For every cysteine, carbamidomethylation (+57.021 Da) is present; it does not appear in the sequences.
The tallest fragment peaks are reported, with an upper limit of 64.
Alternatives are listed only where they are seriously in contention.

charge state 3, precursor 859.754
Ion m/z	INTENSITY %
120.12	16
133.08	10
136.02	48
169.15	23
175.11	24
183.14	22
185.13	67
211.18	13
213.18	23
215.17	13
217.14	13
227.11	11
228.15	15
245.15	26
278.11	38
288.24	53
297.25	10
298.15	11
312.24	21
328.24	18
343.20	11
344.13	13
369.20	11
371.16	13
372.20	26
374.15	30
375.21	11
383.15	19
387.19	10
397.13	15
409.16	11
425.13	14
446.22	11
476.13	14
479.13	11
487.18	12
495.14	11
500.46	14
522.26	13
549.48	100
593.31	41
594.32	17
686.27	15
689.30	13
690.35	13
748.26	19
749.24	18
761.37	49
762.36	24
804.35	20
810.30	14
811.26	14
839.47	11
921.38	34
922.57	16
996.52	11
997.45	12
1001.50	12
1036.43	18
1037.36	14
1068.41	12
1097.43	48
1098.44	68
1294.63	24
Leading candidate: IVDEELNSAPICSLDCPAPIAHR (99%)
Matched intensity: 37%
Source protein: Putative DNA-directed RNA polymerase beta subunit 1 (SPN3US_0023, G5DEB6)
Protein positions: 63-85
Neutral mass: 2576.240 Da
Stretches of unproven order: I1-V2, L6-S8, I11-L14, P17-A18, P19-I20
Assigned peaks:
y1	175.11
a2	185.13
b2	213.18
y5++	297.25
y2	312.24
b3	328.24
y3	383.15
y5	593.31
y5 M+1	594.32
y7	761.37
y7 M+1	762.36
y14++	804.35
y15++	839.47
y8	921.38
y8 M+1	922.57
y18++	996.52
y9	1036.43
y9 M+1	1037.36
b10	1068.41
b20++	1098.44

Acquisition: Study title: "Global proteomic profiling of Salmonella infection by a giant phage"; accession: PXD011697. Sample: Salmonella phage SPN3US. Recorded for this sample: material: cells; medium: M9CA medium with glucose. The protease used was trypsin. MS/MS acquired on Orbitrap Fusion Lumos. Expect fragment mass errors of up to 0.5 m/z.